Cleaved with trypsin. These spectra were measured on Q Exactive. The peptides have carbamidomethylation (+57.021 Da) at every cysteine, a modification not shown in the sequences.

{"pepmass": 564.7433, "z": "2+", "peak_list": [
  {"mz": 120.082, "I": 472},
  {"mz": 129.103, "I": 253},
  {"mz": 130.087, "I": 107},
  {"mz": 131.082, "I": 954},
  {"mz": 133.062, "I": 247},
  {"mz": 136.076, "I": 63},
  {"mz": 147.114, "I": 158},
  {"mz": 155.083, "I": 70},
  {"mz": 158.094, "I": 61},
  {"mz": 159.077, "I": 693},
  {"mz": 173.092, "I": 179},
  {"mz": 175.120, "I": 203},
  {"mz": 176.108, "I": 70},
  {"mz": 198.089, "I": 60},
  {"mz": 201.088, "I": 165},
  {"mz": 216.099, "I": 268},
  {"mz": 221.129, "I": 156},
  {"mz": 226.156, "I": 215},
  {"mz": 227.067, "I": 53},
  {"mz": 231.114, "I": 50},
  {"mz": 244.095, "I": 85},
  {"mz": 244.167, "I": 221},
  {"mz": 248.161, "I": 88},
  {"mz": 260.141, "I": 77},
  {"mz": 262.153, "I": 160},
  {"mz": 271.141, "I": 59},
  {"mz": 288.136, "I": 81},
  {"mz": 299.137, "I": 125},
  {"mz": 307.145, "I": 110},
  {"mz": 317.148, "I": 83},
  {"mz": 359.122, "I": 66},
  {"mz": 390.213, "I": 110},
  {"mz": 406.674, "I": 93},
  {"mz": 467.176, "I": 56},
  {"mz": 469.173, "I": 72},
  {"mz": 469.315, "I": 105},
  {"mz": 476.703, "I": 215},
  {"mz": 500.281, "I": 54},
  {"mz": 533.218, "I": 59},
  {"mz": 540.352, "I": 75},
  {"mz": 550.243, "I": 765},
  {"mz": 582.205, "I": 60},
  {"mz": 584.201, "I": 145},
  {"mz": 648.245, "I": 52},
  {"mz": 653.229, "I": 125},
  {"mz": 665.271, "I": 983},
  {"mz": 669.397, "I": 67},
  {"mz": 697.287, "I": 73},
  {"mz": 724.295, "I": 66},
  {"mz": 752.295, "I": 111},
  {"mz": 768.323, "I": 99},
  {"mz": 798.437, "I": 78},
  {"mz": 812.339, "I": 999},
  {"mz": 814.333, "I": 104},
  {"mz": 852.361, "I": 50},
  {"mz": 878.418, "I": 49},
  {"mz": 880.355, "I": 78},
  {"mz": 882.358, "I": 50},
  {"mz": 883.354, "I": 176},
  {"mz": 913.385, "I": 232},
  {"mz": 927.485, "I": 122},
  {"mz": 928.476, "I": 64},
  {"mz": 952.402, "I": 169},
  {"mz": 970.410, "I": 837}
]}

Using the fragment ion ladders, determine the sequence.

Neutral precursor mass: 1127.472 Da, from m/z 564.7433 at charge 2+.

y series from the C-terminal end, starting value H2O + H+ (19.018):
y1 175.120: +156.102 = R
y2 262.153: +87.033 = S
y3 390.213: +128.060 = Q
y4 550.243: +160.030 = C(+57.02)
y5 665.271: +115.028 = D
y6 812.339: +147.068 = F
y7 913.385: +101.046 = T
y8 970.410: +57.025 = G
Delta mass, final y ion to intact peptide (MH+): 158.07 = a gap that could be A + S, or G + T

b series, read from the N-terminus, beginning at a proton (1.007):
b2 159.077: +158.070 = a gap that could be A + S, or G + T
b3 216.099: +57.022 = G
b4 317.148: +101.049 = T

Putting the steps together: (158.070 Da)GTFDCQSR. This is not a full sequence.

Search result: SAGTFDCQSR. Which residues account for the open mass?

158.070 = SA (calculated 158.069)
Total: 1127.467 Da calculated, 1127.472 Da from the precursor.

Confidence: 0.99
Identified fragments:
* 120.082 = immonium F
* 131.082 = a2
* 158.094 = y1-NH3
* 159.077 = b2
* 175.120 = y1
* 198.089 = b3-H2O
* 216.099 = b3
* 262.153 = y2
* 299.137 = b4-H2O
* 317.148 = b4
* 390.213 = y3
* 406.674 = y6(2+)
* 476.703 = y8-H2O(2+)
* 533.218 = y4-NH3
* 550.243 = y4
* 648.245 = y5-NH3
* 665.271 = y5
* 812.339 = y6
* 913.385 = y7
* 952.402 = y8-H2O
* 970.410 = y8